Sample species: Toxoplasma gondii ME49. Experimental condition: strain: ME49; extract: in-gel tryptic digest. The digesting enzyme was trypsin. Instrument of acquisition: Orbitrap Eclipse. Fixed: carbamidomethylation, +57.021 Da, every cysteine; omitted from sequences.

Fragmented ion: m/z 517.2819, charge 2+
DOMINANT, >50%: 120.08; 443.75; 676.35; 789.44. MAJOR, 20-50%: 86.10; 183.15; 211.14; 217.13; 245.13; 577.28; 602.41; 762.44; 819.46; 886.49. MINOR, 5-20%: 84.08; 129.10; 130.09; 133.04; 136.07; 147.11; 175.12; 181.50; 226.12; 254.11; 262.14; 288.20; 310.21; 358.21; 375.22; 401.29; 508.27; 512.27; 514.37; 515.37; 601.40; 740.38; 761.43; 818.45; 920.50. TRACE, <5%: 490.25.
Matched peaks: 84.08 is immonium K-NH3, 86.10 is immonium L/I, 120.08 is immonium F, 129.10 is y1-H2O, 130.09 is y1-NH3, 147.11 is y1, 183.15 is internal-PL-CO, 211.14 is internal-PL, 217.13 is a2, 245.13 is b2, 262.14 is y2, 310.21 is internal-PLV, 358.21 is b3, 375.22 is y3, 443.75 is y8++, 490.25 is y4, 508.27 is parent-H2O++, 512.27 is internal-PLVSD, 577.28 is y5, 676.35 is y6, 789.44 is y7, 886.49 is y8
Best match: FPLVSDLDK (prob. 0.99)
Monoisotopic mass: 1032.5492 Da | Explained intensity: 75% | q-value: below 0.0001 | Protein: Peroxiredoxin PRX3 (PRX3, A0A125YZK4)